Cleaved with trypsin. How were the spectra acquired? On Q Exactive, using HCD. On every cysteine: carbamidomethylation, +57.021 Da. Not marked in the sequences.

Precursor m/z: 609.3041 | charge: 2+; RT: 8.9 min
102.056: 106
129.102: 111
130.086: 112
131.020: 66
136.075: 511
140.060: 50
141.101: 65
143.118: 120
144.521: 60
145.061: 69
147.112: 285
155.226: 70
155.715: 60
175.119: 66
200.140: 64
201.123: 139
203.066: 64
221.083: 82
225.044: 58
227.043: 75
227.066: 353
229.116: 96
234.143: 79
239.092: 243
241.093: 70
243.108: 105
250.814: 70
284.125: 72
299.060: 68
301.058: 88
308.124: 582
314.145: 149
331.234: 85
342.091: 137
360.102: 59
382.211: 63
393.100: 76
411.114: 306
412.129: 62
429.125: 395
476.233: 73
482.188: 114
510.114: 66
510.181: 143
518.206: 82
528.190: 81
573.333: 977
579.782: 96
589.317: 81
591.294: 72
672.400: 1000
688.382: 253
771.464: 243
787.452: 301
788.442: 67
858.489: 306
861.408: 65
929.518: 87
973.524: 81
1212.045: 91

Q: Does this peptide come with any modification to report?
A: No reportable modification.

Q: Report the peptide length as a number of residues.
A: Number of residues: 12.

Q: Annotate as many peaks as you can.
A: 672.400 = y7, 573.333 = y6, 429.125 = b4-H2O, 227.066 = b2-H2O, 858.489 = y9, 147.112 = y1, 771.464 = y8, 314.145 = internal GGQA, 342.091 = b3-H2O, 130.086 = y1-NH3, 129.102 = y1-H2O, 102.056 = a1, 243.108 = internal GGQ, 331.234 = y3, 528.190 = b5-H2O, 973.524 = y10, 203.066 = internal DS, 360.102 = b3

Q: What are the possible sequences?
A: EDDSVVGGQALK (0.99)